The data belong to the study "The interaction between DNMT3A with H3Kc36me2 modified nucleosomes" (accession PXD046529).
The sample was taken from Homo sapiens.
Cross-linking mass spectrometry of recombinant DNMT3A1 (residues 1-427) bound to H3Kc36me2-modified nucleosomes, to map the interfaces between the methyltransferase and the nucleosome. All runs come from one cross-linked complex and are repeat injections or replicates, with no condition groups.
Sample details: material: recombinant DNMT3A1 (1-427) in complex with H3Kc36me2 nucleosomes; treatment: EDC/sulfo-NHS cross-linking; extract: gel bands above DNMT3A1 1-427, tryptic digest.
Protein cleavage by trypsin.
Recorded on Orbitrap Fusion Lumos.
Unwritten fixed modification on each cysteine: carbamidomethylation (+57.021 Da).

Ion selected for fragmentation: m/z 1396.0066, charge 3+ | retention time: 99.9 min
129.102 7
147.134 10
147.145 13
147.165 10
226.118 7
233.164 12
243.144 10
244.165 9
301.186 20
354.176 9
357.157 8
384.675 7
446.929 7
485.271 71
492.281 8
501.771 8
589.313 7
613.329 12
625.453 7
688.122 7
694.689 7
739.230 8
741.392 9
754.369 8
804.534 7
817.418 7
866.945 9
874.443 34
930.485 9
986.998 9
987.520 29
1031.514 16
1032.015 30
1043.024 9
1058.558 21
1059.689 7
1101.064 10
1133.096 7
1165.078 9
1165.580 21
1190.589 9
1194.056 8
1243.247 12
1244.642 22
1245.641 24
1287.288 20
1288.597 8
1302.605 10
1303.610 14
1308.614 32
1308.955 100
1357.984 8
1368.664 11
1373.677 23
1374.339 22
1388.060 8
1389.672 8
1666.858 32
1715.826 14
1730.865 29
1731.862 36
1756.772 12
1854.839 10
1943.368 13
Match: LFPVCHDSDESDTAKAVEVQNKPMIEWALGGFQPSGPK with an M+1 precursor
Match probability: 85%
Alternative assignments: anything else, 15%
Modified residues: only the fixed ones | Bonds covered: 14 of 37 | Precursor neutral mass: 4184.998 Da (M+1 peak) | Order not shown by the fragments: P3-H6, D7-V19, Q20-I25, G31-F32, P34-S35, P37-K38
Ion assignments:
1308.955 y36^3
485.271 y5
874.443 y9
987.520 y10
1245.641 y12 13C
1373.677 y13
1244.642 y12
1058.558 y11
301.186 y3
613.329 y6
233.164 a2
1854.839 b17-H2O
244.165 y2
1043.024 y19^2
754.369 b6
357.157 internal PVC
1389.672 prec-H2O^3
1357.984 y37^3
817.418 y8
129.102 y1-H2O